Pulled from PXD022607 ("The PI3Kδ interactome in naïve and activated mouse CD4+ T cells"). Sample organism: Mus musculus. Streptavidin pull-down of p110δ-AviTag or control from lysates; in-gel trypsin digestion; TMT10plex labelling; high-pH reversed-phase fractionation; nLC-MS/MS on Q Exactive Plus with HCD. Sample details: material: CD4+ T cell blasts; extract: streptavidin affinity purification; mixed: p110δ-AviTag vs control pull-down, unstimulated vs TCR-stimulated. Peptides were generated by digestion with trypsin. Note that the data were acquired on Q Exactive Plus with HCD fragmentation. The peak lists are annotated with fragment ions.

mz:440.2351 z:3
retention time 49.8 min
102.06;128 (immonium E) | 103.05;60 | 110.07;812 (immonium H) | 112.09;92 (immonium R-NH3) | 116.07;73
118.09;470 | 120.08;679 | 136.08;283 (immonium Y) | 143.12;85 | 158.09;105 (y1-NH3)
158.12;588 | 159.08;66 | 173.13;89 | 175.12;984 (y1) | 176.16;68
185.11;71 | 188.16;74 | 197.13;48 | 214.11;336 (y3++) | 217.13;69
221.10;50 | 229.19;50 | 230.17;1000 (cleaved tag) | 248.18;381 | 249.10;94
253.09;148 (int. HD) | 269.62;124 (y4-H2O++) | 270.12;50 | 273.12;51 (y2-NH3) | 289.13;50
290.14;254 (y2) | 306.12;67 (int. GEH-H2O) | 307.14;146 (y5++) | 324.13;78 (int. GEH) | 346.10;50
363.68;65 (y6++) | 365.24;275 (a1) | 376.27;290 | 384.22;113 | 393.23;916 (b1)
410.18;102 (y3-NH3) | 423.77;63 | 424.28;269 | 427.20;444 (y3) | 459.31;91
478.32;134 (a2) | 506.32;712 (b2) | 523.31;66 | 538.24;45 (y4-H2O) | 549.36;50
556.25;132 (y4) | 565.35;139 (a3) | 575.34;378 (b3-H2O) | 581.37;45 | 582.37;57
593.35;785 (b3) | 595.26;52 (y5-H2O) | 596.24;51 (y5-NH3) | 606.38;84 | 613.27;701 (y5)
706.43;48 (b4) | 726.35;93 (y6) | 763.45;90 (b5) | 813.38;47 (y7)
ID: (tmt)-YLSLGEHDR [secure]
Formula: C55[13C]4H92N15[15N]O18
Matched intensity: 70%
Cleavages seen: 8 of 8
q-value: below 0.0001
Protein: MAP kinase-activating death domain protein (Madd, Q80U28)
Species: Mus musculus
Neutral mass: 1317.683 Da
Order not fixed by the main ion series: none